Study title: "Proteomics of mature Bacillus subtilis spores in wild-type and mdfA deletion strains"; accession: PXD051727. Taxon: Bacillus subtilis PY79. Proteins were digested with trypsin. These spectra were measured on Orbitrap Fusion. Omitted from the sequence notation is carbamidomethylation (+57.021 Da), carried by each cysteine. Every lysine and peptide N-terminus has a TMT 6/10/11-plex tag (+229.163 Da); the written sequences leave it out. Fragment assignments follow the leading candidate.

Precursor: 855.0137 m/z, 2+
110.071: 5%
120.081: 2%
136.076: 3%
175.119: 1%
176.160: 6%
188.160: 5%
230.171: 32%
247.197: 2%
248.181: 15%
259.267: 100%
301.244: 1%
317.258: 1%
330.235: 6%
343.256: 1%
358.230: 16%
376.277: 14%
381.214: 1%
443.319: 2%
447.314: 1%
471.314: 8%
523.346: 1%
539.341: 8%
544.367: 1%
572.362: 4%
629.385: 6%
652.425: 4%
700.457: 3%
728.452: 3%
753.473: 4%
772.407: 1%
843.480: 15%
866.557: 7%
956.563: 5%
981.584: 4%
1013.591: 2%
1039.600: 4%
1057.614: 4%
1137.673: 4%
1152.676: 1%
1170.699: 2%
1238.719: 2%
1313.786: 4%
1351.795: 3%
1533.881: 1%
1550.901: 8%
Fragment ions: 230.171 cleaved tag, 358.230 b1, 843.480 b6, 376.277 y1, 539.341 y2, 471.314 b2, 866.557 y5, 330.235 a1, 629.385 b4, 956.563 b7, 572.362 b3, 652.425 y3, 981.584 y6, 1137.673 y8, 753.473 y4, 1039.600 b8-18, 1057.614 b8, 728.452 b5, 136.076 Y immonium, 700.457 a5, 443.319 a2, 1238.719 y9, 1170.699 b9, 1152.676 b9-18, 544.367 a3
Sequence: QLTGVDLTLYK, probability 99%
PTMs: only the fixed ones
Elemental formula: C73[13C]8H135N15[15N]2O22
Monoisotopic mass: 1708.0177 Da
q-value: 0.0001
From protein: Chemotaxis protein methyltransferase (cheR, P31105)
Order taken from the database: none